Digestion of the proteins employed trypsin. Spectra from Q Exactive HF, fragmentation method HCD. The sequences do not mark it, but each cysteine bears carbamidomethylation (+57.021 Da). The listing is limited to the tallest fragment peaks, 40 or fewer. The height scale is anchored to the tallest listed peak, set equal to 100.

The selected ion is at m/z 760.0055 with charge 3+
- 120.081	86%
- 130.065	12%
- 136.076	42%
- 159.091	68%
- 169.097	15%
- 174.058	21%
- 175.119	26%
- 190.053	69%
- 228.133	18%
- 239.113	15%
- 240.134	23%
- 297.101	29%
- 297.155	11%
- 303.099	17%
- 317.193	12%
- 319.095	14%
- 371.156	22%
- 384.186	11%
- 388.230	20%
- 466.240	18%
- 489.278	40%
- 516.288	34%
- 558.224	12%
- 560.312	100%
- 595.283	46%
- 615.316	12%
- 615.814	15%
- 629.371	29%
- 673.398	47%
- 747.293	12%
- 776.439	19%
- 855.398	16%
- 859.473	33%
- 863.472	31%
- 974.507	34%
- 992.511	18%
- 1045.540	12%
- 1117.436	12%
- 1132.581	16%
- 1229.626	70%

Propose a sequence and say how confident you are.
(ac)-M(ox)EPAAGSSMEPSADWLATAAAR
Certainty: good, 95%
Lower-ranked matches: none in contention

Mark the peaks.
immonium W at 159.091; int PA at 169.097; y1+ at 175.119; b1+ at 190.053; int PAA at 240.134; int PAAG at 297.155; y3+ at 317.193; b2+ at 319.095; int PSAD at 371.156; int PAAGS at 384.186; y4+ at 388.230; y5+ at 489.278; b5+ at 558.224; y6+ at 560.312; y12++ at 615.316; y12++ 13C at 615.814; y7+ at 673.398; y8+ at 859.473; y9+ at 974.507; y10+ at 1045.540; y11+ at 1132.581; y12+ at 1229.626

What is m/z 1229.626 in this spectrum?
The ion at m/z 1229.626 is y12+, corresponding to the last 12 residues (PSADWLATAAAR), charge 1+.

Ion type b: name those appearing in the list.
b1, b2 and b5.